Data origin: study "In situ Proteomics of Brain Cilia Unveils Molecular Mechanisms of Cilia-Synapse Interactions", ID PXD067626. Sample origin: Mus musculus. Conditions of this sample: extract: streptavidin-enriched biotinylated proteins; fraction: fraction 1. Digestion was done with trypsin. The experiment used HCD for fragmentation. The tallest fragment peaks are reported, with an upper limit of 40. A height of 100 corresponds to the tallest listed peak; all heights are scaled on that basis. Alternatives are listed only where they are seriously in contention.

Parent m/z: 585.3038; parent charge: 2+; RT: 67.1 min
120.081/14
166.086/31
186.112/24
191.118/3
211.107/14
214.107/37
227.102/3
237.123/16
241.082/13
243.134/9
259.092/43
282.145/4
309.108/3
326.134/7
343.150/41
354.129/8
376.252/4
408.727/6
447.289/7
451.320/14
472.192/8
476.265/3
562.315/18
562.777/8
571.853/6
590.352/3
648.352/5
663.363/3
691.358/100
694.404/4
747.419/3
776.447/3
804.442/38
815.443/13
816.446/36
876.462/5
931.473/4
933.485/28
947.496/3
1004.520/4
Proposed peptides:
1. [+304.2071]-AADELEAF, probability 99%
Chemical formula: C46[13C]7H81N9[15N]2O18
Precursor error: -0.5 ppm
Explained intensity: 46%
Bond coverage: 7 of 7
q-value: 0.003
Termini: one end was not made by the enzyme
Fragment annotation:
691.358 b(4)
804.442 b(5)
166.086 y(1)
933.485 b(6)
562.315 b(3)
237.123 y(2)
120.081 F immonium
243.134 int EL
447.289 b(2)
376.252 b(1)
1004.520 b(7)
663.363 a(4)
776.447 a(5)